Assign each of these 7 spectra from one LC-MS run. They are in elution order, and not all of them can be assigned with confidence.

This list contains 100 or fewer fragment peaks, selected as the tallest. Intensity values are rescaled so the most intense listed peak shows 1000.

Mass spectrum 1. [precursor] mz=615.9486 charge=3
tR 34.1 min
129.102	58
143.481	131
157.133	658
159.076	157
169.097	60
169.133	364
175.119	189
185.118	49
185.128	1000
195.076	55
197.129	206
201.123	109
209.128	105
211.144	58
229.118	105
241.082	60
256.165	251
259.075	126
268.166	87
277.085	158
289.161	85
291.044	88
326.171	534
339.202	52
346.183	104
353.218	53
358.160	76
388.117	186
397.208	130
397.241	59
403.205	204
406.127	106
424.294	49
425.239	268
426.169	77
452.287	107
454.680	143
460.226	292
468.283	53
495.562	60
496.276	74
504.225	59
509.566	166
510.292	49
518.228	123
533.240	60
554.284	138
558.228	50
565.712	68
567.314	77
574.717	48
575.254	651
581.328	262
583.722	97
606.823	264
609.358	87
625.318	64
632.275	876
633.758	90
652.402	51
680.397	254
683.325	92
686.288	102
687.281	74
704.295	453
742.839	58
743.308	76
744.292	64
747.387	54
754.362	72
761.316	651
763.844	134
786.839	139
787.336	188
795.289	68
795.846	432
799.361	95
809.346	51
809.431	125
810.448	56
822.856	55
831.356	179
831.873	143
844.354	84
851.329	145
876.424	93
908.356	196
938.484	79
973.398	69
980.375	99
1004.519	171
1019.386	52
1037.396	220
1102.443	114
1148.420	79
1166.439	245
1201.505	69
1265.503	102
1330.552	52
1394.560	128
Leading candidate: LAAPVEVEEM(+15.99)EGD(+57.02)NNR (35%); alternatively LAAPVEVEEM(+15.99)E(+57.02)GDNNR (35%); alternatively something unlisted (30%)
The peaks do not settle the modification site.
Observed mass: 1844.824 Da
Explained peaks (first sequence): a(2) at 157.133; internal-AP at 169.097; internal-PV-CO at 169.133; y(1) at 175.119; b(2) at 185.128; internal-PV at 197.129; internal-VE-CO at 201.123; internal-VE at 229.118; b(3) at 256.165; internal-EM(+15.99)-H2O at 259.075; internal-APV at 268.166; internal-EM(+15.99) at 277.085; y(2) at 289.161; internal-PVE at 326.171; internal-AAPV at 339.202; b(4) at 353.218; internal-EVE at 358.160; internal-EEM(+15.99)-H2O at 388.117; internal-APVE at 397.208; y(3) at 403.205; internal-EEM(+15.99) at 406.127; a(5) at 424.294; internal-PVEV at 425.239; b(5) at 452.287; y(7)^2+ at 454.680; internal-PVEVE at 554.284; y(4)-NH3 at 558.228; y(9)-H2O^2+ at 574.717; y(4) at 575.254; b(6) at 581.328; y(9)^2+ at 583.722; y(5) at 632.275; a(7) at 652.402; b(7) at 680.397; internal-PVEVEE at 683.325; y(6)-H2O at 743.308; y(6)-NH3 at 744.292; y(6) at 761.316; y(13)-H2O^2+ at 786.839; y(13)-H2O^2+ isotope at 787.336; y(14)-CH4SO^2+ at 799.361; y(14)^2+ at 831.356; y(7)-CH4SO at 844.354; y(7) at 908.356; b(9) at 938.484; y(8)-CH4SO at 973.398; y(8)-H2O at 1019.386; y(8) at 1037.396; y(9)-CH4SO at 1102.443; y(9)-H2O at 1148.420; y(9) at 1166.439; y(10)-CH4SO at 1201.505; y(10) at 1265.503; y(11)-CH4SO at 1330.552; y(11) at 1394.560

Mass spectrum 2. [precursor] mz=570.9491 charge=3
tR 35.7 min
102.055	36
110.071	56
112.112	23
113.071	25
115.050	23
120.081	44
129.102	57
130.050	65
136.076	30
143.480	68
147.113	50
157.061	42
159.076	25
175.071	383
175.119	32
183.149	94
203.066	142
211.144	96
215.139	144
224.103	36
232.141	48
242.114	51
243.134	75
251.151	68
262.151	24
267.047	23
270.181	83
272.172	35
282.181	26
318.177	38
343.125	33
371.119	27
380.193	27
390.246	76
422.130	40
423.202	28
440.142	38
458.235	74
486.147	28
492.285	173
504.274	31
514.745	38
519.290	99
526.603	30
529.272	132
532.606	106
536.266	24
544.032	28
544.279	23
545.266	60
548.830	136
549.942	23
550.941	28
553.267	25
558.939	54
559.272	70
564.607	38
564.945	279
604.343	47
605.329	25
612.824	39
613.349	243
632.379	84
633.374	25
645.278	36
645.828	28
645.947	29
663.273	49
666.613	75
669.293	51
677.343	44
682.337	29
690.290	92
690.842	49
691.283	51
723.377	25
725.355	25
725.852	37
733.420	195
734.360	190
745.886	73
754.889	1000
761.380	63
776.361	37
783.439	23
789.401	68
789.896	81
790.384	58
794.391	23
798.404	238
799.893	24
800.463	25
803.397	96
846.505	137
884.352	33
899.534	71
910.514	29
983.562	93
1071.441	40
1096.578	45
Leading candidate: DSN(-17.03)GEEIHLTLESRK (70%); alternatively something unlisted (30%)
Observed mass: 1709.825 Da
Explained peaks: imm. E at 102.055; imm. H at 110.071; y(1)-H2O at 129.102; y(1) at 147.113; a(2) at 175.071; b(2) at 203.066; internal-LT at 215.139; internal-EI at 243.134; internal-IH at 251.151; internal-SN(-17.03)GE at 371.119; internal-EIH at 380.193; y(3) at 390.246; b(5) at 486.147; y(8)^2+ at 492.285; y(4) at 519.290; y(14)^3+ at 532.606; y(9)^2+ at 548.830; precursor-H2O^3+ at 564.945; y(10)-H2O^2+ at 604.343; y(10)^2+ at 613.349; y(5) at 632.379; y(6) at 733.420; y(13)-H2O^2+ at 745.886; y(13)^2+ at 754.889; y(14)-H2O^2+ at 789.401; y(14)-NH3^2+ at 789.896; y(14)^2+ at 798.404; y(7) at 846.505; y(8) at 983.562

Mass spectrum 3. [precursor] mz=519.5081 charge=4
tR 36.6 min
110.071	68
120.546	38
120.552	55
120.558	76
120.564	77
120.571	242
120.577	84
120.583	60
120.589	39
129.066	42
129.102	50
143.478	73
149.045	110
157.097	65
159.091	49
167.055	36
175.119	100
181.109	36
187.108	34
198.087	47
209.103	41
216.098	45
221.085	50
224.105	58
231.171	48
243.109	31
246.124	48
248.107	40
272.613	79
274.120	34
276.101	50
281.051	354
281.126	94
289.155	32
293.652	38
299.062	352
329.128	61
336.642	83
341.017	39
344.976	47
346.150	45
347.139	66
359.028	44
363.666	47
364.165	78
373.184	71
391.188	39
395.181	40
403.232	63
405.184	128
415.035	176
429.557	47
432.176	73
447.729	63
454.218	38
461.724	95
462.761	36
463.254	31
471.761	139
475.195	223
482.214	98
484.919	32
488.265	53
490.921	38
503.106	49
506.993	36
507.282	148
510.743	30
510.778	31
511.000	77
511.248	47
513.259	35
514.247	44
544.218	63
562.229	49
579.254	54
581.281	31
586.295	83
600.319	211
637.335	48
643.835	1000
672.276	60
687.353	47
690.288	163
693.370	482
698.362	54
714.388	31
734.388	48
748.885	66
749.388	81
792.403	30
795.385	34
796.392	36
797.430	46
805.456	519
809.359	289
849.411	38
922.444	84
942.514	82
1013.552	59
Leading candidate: (+43.01)-MTAQSQVSWAHPEYIKR (85%); alternatively something unlisted (15%)
Mods: carbamylation on the N-terminus | Error: -1.0 ppm | Observed mass: 2074.003 Da
Explained peaks: imm. H at 110.071; imm. W at 159.091; y(1) at 175.119; internal-AH-CO at 181.109; internal-VS at 187.108; internal-QS-H2O at 198.087; internal-AH at 209.103; internal-QS at 216.098; internal-SW-CO at 246.124; a(2) at 248.107; internal-SW at 274.120; b(2) at 276.101; b(3)-H2O at 329.128; b(3) at 347.139; internal-VSW at 373.184; internal-WAH at 395.181; y(6)^2+ at 403.232; y(10)^3+ at 429.557; y(7)^2+ at 471.761; b(4) at 475.195; internal-SWAH at 482.214; y(8)^2+ at 507.282; b(5)-H2O at 544.218; b(5) at 562.229; y(9)^2+ at 600.319; y(10)^2+ at 643.835; b(6)-H2O at 672.276; b(6) at 690.288; y(11)^2+ at 693.370; y(12)-NH3^2+ at 748.885; y(12)-NH3^2+ isotope at 749.388; y(13)-NH3^2+ at 792.403; y(6) at 805.456; y(7) at 942.514; y(8) at 1013.552

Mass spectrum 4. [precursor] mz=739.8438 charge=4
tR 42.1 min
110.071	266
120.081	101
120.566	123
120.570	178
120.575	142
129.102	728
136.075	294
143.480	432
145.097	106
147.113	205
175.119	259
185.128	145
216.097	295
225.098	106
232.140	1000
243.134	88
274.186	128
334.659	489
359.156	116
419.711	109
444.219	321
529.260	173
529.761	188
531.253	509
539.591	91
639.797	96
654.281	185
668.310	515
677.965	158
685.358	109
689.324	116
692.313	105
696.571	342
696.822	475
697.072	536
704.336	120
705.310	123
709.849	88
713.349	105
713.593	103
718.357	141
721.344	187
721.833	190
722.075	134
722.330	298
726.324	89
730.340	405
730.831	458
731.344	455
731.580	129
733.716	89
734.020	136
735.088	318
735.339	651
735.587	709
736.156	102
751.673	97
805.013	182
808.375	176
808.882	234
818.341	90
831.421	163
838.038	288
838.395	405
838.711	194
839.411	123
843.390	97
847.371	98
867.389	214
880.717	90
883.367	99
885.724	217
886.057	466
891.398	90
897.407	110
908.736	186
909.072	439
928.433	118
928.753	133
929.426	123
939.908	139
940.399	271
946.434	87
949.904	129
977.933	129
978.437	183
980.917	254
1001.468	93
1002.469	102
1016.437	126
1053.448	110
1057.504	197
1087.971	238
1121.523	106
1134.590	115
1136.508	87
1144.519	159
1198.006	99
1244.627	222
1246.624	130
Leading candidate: ATKGSVC(+57.02)NSSNSFHSLNYYGIHSPDGR with an M+1 precursor (98%)
Mods: carbamidomethylation on C7 | Observed mass: 2955.346 Da (M+1 peak)
Explained peaks: imm. H at 110.071; imm. F at 120.081; imm. Y at 136.075; a(2) at 145.097; y(1) at 175.119; y(2) at 232.140; y(6)^2+ at 334.659; y(8)^2+ at 419.711; y(4) at 444.219; y(5) at 531.253; y(11)^2+ at 639.797; y(6) at 668.310; y(25)^4+ at 696.571; y(25)^4+ isotope at 696.822; y(25)^4+ 2nd isotope at 697.072; b(7) at 704.336; y(26)^4+ at 721.833; y(13)-NH3^2+ at 731.344; precursor-H2O^4+ at 735.088; precursor-NH3^4+ at 735.339; precursor-NH3^4+ isotope at 735.587; y(14)^2+ at 808.375; y(14)^2+ isotope at 808.882; b(23)^3+ at 838.038; y(24)^3+ at 885.724; y(24)^3+ isotope at 886.057; b(25)^3+ at 908.736; b(25)^3+ isotope at 909.072; y(25)^3+ at 928.433; b(18)^2+ at 977.933; b(18)^2+ isotope at 978.437; y(9) at 1001.468; y(9) isotope at 1002.469; b(20)^2+ at 1087.971; b(21)^2+ at 1144.519; y(21)-NH3^2+ at 1198.006

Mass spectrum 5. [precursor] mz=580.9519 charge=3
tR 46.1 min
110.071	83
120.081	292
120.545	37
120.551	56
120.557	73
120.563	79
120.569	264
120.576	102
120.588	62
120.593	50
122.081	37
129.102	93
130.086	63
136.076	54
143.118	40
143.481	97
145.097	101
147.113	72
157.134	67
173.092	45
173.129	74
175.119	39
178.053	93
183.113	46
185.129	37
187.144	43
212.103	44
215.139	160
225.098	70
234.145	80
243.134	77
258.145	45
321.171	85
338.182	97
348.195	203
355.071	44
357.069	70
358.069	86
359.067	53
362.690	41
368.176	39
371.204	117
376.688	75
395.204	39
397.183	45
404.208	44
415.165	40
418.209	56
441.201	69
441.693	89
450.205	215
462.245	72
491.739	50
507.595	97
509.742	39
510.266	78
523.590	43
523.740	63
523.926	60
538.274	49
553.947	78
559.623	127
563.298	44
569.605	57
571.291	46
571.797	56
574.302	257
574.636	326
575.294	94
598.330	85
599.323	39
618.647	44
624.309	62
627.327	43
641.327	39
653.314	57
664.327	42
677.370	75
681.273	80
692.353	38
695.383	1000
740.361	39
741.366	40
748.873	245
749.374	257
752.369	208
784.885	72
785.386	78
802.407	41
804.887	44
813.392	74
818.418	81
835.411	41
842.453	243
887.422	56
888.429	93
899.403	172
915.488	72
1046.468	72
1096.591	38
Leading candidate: TASHINQM(+15.99)FPNIHSK (99%)
Mods: oxidation on M8 | Error: -4.3 ppm | Observed mass: 1739.834 Da
Explained peaks: imm. H at 110.071; imm. F at 120.081; y(1)-H2O at 129.102; y(1)-NH3 at 130.086; a(2) at 145.097; y(1) at 147.113; b(2) at 173.092; internal-PN at 212.103; internal-SH at 225.098; y(2) at 234.145; internal-SHI at 338.182; y(6)^2+ at 348.195; b(7)-NH3^2+ at 368.176; y(3) at 371.204; b(7)^2+ at 376.688; b(4) at 397.183; b(8)-H2O^2+ at 441.201; b(8)-NH3^2+ at 441.693; b(8)^2+ at 450.205; internal-PNIH at 462.245; b(5) at 510.266; y(13)^3+ at 523.590; b(9)^2+ at 523.740; y(13)^3+ isotope at 523.926; precursor-CH4SO^3+ at 559.623; y(5) at 598.330; b(6) at 624.309; y(11)-NH3^2+ at 664.327; y(6)-H2O at 677.370; y(6) at 695.383; y(12)^2+ at 741.366; b(7) at 752.369; y(13)^2+ at 784.885; y(13)^2+ isotope at 785.386; y(7) at 842.453; b(8) at 899.403; b(9) at 1046.468

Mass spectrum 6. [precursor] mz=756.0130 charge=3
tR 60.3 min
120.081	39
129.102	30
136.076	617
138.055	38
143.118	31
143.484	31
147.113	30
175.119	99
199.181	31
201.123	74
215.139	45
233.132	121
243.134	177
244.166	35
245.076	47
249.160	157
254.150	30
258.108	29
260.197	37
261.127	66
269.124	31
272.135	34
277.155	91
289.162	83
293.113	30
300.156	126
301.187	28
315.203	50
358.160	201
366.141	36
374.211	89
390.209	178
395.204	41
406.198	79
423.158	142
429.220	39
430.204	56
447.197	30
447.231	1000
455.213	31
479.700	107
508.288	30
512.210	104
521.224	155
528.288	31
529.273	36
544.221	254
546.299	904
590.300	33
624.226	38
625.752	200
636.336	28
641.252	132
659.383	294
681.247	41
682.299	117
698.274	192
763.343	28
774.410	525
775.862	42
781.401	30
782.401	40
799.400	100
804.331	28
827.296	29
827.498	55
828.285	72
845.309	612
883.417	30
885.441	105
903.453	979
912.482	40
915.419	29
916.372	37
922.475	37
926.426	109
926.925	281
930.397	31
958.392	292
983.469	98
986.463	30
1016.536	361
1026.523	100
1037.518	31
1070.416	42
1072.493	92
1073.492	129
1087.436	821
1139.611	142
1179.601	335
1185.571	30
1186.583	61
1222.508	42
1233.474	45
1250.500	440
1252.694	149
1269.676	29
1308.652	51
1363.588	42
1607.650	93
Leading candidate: unknown
Observed mass: 2265.017 Da

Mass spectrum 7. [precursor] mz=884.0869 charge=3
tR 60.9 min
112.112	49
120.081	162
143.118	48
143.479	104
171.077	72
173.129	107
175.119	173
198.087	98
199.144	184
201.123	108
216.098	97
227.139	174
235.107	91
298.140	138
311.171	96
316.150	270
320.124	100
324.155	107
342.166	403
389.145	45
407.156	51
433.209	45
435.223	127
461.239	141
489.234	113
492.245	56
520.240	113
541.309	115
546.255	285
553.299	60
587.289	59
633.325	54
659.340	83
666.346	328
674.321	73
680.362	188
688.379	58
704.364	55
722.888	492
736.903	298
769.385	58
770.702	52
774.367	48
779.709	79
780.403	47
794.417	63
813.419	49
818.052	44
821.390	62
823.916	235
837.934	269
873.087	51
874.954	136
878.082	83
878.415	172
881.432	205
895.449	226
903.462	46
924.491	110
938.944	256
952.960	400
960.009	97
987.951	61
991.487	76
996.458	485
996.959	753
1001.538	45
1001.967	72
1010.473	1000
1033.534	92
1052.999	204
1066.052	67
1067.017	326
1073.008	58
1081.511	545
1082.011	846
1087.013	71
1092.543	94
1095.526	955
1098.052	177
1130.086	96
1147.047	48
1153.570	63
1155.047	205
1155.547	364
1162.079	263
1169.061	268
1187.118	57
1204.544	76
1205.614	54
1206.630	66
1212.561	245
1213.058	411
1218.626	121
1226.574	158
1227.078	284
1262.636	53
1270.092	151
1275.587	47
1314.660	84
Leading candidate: (+26.02)-LSDFGLDDDSDLPEFNRFPPATR (75%); alternatively something unlisted (25%)
Observed mass: 2649.239 Da
Explained peaks: a(1) at 112.112; imm. F at 120.081; y(1) at 175.119; a(2) at 199.144; b(2) at 227.139; internal-SDL-H2O at 298.140; internal-SDL at 316.150; internal-DFG at 320.124; b(3)-H2O at 324.155; b(3) at 342.166; internal-SDFG at 407.156; internal-DFGL at 433.209; a(4) at 461.239; b(4) at 489.234; y(5) at 541.309; b(5) at 546.255; y(9)^2+ at 553.299; b(6) at 659.340; y(11)^2+ at 666.346; y(6) at 688.379; y(12)^2+ at 722.888; b(7) at 774.367; y(13)^2+ at 780.403; y(14)^2+ at 823.916; precursor-H2O^3+ at 878.082; precursor-NH3^3+ at 878.415; y(15)^2+ at 881.432; y(16)^2+ at 938.944; y(17)-NH3^2+ at 987.951; y(17)^2+ at 996.458; y(17)^2+ isotope at 996.959; y(18)^2+ at 1052.999; y(19)-NH3^2+ at 1073.008; y(19)^2+ at 1081.511; y(19)^2+ isotope at 1082.011; y(20)^2+ at 1155.047; y(20)^2+ isotope at 1155.547; y(21)^2+ at 1212.561; y(21)^2+ isotope at 1213.058; y(11)-NH3 at 1314.660

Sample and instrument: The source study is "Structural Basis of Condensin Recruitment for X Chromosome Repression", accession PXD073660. Sample source (organism): Caenorhabditis elegans. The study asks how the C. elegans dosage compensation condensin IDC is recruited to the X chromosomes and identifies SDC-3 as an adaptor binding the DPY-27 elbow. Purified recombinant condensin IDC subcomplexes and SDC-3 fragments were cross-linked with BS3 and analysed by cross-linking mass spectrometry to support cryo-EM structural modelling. Experimental condition: treatment: BS3 cross-linking; dose: 0.5 mM BS3; extract: in-gel trypsin digest of cross-linked bands. Protease used: trypsin. Spectrometer: Orbitrap Ascend.